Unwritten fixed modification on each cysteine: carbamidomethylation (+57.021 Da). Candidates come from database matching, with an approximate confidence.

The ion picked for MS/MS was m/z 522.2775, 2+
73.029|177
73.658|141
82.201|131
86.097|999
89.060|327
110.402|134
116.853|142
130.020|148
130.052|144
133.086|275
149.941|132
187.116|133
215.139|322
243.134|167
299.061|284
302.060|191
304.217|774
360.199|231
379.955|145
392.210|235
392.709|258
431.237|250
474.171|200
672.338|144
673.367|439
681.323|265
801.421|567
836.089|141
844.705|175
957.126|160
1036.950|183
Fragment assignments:
- 360.199: y3
- 431.237: y4
- 673.367: y6
- 801.421: y7
- 243.134: b2
- 392.210: y7-H2O²⁺
- 215.139: a2
- 86.097: imm(L/I)
Suggested sequence: IEQELANAR - 0.99
Mods: none | Molecular formula: C43H74N14O16 | Calculated monoisotopic mass: 1042.5407 Da | Precursor mass error: -0.3 ppm | Intensity explained: 40% | Bond coverage: 4 of 8 | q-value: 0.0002 | Observed mass: 1042.540 Da | Residues whose order the peaks leave open: I1-E2, E4-L5, N7-R9

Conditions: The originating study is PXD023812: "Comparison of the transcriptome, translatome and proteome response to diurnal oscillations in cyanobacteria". Sampled organism(s): Synechocystis sp. PCC 6803 substr. GT-I. Conditions of this sample: strain: PCC 6803 substrain GT-I; material: cells; medium: BG-11; setting: turbidostat photobioreactor, artificial day-night light regime, 7% CO2. enzyme=trypsin. The mass spectrometer used was Q Exactive HF, with HCD as the fragmentation method.